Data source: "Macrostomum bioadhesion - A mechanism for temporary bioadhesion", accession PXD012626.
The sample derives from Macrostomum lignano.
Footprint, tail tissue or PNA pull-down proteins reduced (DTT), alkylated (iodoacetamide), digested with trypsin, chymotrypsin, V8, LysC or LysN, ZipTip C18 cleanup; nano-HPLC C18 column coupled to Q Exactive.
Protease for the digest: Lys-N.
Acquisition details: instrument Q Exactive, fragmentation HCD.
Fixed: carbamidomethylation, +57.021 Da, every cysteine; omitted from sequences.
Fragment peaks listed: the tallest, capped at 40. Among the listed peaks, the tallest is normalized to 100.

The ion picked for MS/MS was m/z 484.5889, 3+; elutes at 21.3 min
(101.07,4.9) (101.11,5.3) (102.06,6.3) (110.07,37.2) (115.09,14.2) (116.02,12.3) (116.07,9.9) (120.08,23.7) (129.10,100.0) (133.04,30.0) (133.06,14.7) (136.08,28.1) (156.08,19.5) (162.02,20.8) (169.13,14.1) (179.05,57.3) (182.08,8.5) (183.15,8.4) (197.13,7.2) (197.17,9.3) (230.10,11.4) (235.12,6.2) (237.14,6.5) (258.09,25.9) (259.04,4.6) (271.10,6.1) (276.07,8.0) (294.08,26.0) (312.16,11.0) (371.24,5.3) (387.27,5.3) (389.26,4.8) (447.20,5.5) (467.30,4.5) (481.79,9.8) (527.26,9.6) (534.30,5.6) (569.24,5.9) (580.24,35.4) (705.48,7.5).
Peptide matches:
* KIVKHVPCPVDC - 90%
Monoisotopic mass: 1450.7425 Da; Error: +1.6 ppm; Explained intensity: 31%; Neutral mass: 1450.745 Da; Stretches of unproven order: K1-V6, P7-C8, P9-V10
What each peak is: 179.05 = y1; 294.08 = y2; 705.48 = b6; 481.79 = b8^2+; 276.07 = y2-H2O; 101.11 = a1; 312.16 = PVD internal; 569.24 = PCPVD internal; 110.07 = H immonium; 133.04 = C(cam) immonium